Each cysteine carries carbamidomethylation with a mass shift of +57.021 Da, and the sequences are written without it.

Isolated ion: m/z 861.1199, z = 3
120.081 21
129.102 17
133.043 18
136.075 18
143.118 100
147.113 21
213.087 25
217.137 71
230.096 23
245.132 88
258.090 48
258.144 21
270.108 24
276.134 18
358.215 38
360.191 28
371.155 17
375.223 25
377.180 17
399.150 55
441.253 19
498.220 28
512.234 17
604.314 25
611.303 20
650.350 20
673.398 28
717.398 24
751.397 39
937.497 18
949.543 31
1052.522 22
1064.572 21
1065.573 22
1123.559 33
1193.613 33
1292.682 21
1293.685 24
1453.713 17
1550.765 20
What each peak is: y1 +K (147.113), y3 +VE (375.223), y5 +FQ (650.350), y6 +T (751.397), y8 +SV (937.497), y9 +D (1052.522), y10 +A (1123.559), b2 +ML (245.132), b3 +I (358.215), y1-H2O (129.102), y2-H2O (258.144), b5-H2O (604.314), b6-H2O (717.398), a2 (217.137), int. PD (213.087), int. PDG (270.108), int. FQ (276.134), int. TFQ (377.180), int. PDGE (399.150), int. PDGEV (498.220), int. PDGEVI (611.303), immonium F (120.081), immonium Y (136.075)
Top hit: MLIYTILPDGEVIADSVTFQVEK
Confidence: very likely
Mods: none
Molecular formula: C118H189N25O37S
Precursor error: -0.7 ppm
Share of listed intensity explained: 59%
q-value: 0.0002
Species: Rattus norvegicus
Residues whose order the peaks leave open: M1-L2, Y4-I13, S16-V17, F19-Q20, V21-E22

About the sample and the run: The origin of the sample is Rattus norvegicus. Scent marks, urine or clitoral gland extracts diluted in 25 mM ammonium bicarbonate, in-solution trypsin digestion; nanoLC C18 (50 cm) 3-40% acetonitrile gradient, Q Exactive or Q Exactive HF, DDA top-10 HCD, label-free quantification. Digested with trypsin.